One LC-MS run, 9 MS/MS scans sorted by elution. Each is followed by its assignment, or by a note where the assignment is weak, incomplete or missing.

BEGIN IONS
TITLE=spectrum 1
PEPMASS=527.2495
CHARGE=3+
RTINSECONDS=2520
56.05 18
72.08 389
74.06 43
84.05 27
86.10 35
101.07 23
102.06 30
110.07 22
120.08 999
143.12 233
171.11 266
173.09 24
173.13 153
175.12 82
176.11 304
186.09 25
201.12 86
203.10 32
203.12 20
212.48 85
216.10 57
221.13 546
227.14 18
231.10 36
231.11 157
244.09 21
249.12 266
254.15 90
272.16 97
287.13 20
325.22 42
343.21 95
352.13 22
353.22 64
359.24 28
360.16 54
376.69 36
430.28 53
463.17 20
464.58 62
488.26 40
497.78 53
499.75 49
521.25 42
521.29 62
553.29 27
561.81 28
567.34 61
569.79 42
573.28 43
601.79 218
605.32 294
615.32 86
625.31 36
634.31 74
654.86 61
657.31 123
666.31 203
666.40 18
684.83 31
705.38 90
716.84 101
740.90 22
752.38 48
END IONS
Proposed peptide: FTEGFM(+15.99)VHSGQPAR (confidence 99%)
Labelled peaks:
72.08 → immonium V
74.06 → immonium T
84.05 → immonium E-H2O
101.07 → immonium Q
102.06 → immonium E
110.07 → immonium H
120.08 → immonium F
175.12 → y(1)
203.10 → int TE-CO
221.13 → a(2)
231.10 → int TE
231.11 → b(2)-H2O
249.12 → b(2)
343.21 → y(3)
352.13 → int GFM(+15.99)
360.16 → b(3)-H2O
376.69 → y(7)²⁺
499.75 → y(9)²⁺
521.25 → precursor-H2O³⁺
569.79 → y(11)-CH4SO²⁺
573.28 → y(10)²⁺
601.79 → y(11)²⁺
615.32 → y(6)
634.31 → y(12)-CH4SO²⁺
657.31 → y(12)-H2O²⁺
666.31 → y(12)²⁺
684.83 → y(13)-CH4SO²⁺
716.84 → y(13)²⁺
752.38 → y(7)
Likely interfering peptide: VATVSQAQEVHAAIR, charge 3, m/z 527.29; its peaks: b(2) 171.11, b(3) 272.16, y(3) 359.24, y(4) 430.28, y(5) 567.34, y(6) 666.40

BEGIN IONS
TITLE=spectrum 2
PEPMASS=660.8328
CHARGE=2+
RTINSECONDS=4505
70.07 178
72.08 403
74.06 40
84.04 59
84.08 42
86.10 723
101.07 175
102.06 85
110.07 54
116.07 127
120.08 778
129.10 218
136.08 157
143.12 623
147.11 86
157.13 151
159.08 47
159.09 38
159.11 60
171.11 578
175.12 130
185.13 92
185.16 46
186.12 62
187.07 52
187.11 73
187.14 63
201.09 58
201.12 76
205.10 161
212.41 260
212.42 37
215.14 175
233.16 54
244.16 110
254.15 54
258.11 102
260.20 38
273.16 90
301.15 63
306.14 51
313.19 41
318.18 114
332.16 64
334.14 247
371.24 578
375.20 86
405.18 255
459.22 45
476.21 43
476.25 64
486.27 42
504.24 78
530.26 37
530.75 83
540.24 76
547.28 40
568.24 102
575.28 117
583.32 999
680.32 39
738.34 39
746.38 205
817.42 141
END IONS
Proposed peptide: AVFGEAYPDPVR (confidence 99%)
Labelled peaks:
70.07 → immonium P
72.08 → immonium V
84.04 → immonium E-H2O
102.06 → immonium E
120.08 → immonium F
136.08 → immonium Y
143.12 → a(2)
159.08 → int GE-CO
171.11 → b(2)
175.12 → y(1)
187.07 → int GE
201.09 → int EA
205.10 → int FG
258.11 → int GEA
318.18 → b(3)
332.16 → int AYP
334.14 → int FGE
371.24 → y(3)
375.20 → b(4)
405.18 → int FGEA
476.25 → a(5)
486.27 → y(4)
504.24 → b(5)
547.28 → a(6)
575.28 → b(6)
583.32 → y(5)
738.34 → b(7)
746.38 → y(6)
817.42 → y(7)

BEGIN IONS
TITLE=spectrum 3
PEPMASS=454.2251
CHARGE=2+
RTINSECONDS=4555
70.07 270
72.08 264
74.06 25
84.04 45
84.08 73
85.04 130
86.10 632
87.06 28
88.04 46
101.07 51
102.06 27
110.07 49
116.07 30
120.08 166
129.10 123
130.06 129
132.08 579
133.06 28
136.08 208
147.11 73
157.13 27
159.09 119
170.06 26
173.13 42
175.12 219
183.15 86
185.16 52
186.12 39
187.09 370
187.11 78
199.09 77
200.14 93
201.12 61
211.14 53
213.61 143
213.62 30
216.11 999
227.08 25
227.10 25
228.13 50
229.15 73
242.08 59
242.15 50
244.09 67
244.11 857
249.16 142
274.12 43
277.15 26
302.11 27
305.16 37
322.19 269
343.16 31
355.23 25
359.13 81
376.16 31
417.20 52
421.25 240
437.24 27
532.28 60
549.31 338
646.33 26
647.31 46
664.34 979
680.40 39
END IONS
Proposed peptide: GWDQVFR (confidence 99%)
Labelled peaks:
72.08 → immonium V
84.04 → immonium Q-NH3
88.04 → immonium D
101.07 → immonium Q
120.08 → immonium F
159.09 → immonium W
175.12 → y(1)
200.14 → int QV-CO
216.11 → a(2)
228.13 → int QV
244.09 → int DQ
244.11 → b(2)
274.12 → int WD-CO
302.11 → int WD
305.16 → y(2)-NH3
322.19 → y(2)
343.16 → int DQV
359.13 → b(3)
417.20 → y(6)-NH3²⁺
421.25 → y(3)
532.28 → y(4)-NH3
549.31 → y(4)
646.33 → y(5)-H2O
647.31 → y(5)-NH3
664.34 → y(5)

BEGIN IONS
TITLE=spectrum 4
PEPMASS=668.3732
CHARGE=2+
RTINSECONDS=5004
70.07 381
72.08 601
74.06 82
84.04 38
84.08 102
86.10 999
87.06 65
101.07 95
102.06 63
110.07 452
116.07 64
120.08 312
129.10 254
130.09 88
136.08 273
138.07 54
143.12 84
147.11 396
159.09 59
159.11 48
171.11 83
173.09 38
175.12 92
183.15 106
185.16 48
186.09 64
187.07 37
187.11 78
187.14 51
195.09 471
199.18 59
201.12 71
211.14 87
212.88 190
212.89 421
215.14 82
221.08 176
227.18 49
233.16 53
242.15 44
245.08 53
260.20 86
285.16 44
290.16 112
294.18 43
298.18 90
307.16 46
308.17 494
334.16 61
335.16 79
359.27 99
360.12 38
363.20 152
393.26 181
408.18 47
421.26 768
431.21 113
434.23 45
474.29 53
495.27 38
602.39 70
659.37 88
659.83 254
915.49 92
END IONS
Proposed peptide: HGLIPNLLDSTR (confidence 90%)
Labelled peaks:
70.07 → immonium P
74.06 → immonium T
86.10 → immonium L/I
87.06 → immonium N
110.07 → immonium H
143.12 → int GL-CO
171.11 → int GL
175.12 → y(1)
183.15 → int IP-CO
195.09 → b(2)
199.18 → int LI-CO
211.14 → int IP
227.18 → int LI
290.16 → b(3)-H2O
308.17 → b(3)
363.20 → y(3)
393.26 → a(4)
421.26 → b(4)
659.37 → precursor-H2O²⁺
915.49 → y(8)

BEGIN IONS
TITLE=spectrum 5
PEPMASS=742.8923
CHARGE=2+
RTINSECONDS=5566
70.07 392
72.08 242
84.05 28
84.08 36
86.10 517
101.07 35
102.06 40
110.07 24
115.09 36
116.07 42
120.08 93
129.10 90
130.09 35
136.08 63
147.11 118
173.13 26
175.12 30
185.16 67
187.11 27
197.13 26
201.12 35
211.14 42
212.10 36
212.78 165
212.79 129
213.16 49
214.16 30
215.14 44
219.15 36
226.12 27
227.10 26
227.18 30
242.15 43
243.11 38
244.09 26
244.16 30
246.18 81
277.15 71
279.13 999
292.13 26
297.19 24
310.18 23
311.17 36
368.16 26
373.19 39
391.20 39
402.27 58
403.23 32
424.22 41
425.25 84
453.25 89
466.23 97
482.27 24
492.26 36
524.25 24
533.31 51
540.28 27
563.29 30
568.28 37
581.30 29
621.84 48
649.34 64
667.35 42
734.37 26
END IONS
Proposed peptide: AGGGPLGAEEIMGVVK (confidence 90%)
Labelled peaks:
70.07 → immonium P
72.08 → immonium V
84.05 → immonium E-H2O
84.08 → immonium K-NH3
86.10 → immonium L/I
101.07 → a(2)
102.06 → immonium E
129.10 → y(1)-H2O
130.09 → y(1)-NH3
147.11 → y(1)
212.10 → int GGP
242.15 → int LGA
243.11 → b(4)
246.18 → y(2)
402.27 → y(4)
425.25 → a(6)
453.25 → b(6)
492.26 → b(7)-H2O
533.31 → y(5)
563.29 → b(8)-H2O
581.30 → b(8)
621.84 → y(12)²⁺

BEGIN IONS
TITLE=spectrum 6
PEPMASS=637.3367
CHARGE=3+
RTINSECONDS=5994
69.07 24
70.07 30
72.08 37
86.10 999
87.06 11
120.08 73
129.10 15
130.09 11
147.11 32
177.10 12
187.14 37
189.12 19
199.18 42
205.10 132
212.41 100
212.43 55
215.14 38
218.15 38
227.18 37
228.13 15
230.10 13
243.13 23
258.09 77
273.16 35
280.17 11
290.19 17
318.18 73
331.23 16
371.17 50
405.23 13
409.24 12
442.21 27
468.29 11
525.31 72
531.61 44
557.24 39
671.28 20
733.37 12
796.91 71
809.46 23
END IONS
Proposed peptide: FGIPC(+57.02)IADGGIGNIGHIAK (confidence 90%)
Labelled peaks:
70.07 → immonium P
86.10 → immonium L/I
87.06 → immonium N
120.08 → immonium F
129.10 → y(1)-H2O
130.09 → y(1)-NH3
147.11 → y(1)
177.10 → a(2)
205.10 → b(2)
218.15 → y(2)
228.13 → int NI
230.10 → int PC(+57.02)-CO
258.09 → int PC(+57.02)
290.19 → a(3)
318.18 → b(3)
331.23 → y(3)
371.17 → int IPC(+57.02)
405.23 → y(8)²⁺
442.21 → int PC(+57.02)IA
468.29 → y(4)
525.31 → y(5)
531.61 → y(16)³⁺
557.24 → int PC(+57.02)IAD
796.91 → y(16)²⁺
809.46 → y(8)

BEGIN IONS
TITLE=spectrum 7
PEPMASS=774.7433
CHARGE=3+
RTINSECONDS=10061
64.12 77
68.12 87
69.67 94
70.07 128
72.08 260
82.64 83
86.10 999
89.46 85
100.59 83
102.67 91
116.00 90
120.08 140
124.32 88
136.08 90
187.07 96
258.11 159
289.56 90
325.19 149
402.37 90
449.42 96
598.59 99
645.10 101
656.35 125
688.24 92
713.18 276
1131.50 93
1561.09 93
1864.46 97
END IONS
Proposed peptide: EGAIDAMSQLDLVDLNVILHR (confidence 60%); else another sequence or form (confidence 40%)
Labelled peaks:
72.08 → immonium V
86.10 → immonium L/I
187.07 → b(2)
258.11 → b(3)
1131.50 → b(11)

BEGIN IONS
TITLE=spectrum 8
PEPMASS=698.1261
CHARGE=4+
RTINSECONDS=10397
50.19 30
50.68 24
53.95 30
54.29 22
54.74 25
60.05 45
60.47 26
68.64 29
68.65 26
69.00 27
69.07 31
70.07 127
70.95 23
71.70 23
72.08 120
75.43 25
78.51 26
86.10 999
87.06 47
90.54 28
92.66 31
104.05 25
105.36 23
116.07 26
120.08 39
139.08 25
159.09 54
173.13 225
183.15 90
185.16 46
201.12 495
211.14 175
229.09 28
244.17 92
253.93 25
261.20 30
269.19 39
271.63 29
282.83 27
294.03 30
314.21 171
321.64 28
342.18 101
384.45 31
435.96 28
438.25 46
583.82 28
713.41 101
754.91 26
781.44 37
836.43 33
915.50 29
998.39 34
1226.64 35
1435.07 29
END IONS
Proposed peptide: SLIPIMPWGSSIINNASINPFVGHPK (confidence 60%); else another sequence or form (confidence 40%)
Labelled peaks:
60.05 → a(1)
70.07 → immonium P
72.08 → immonium V
86.10 → immonium L/I
87.06 → immonium N
104.05 → immonium M
120.08 → immonium F
159.09 → immonium W
173.13 → a(2)
183.15 → int IP-CO
201.12 → b(2)
211.14 → int IP
229.09 → int NN
244.17 → y(2)
314.21 → b(3)
342.18 → int PIM
438.25 → y(4)
583.82 → y(11)²⁺
781.44 → y(7)

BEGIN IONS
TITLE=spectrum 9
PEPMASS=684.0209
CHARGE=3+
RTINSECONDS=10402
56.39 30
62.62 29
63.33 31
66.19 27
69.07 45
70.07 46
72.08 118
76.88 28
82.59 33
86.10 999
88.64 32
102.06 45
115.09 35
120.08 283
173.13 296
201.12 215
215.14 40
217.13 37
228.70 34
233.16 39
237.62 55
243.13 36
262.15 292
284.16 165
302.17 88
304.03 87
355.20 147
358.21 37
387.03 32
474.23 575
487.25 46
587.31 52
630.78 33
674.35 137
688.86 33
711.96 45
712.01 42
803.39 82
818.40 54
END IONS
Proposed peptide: TTVPSTSKPASGSATTTSAAAR (confidence 60%); else another sequence or form (confidence 40%)
Labelled peaks:
70.07 → immonium P
72.08 → immonium V
284.16 → b(3)-H2O
302.17 → b(3)
587.31 → b(6)
674.35 → b(7)
688.86 → y(15)²⁺

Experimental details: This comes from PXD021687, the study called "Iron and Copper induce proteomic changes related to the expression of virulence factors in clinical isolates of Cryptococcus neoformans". The specimen is from Cryptococcus neoformans VNI. Sample details: strain: clinical isolate 2807 (VNI); material: cytoplasmic protein extract of yeast cells; medium: minimal medium. Peptides were generated by digestion with trypsin. Measurements were performed with Q Exactive HF as the instrument.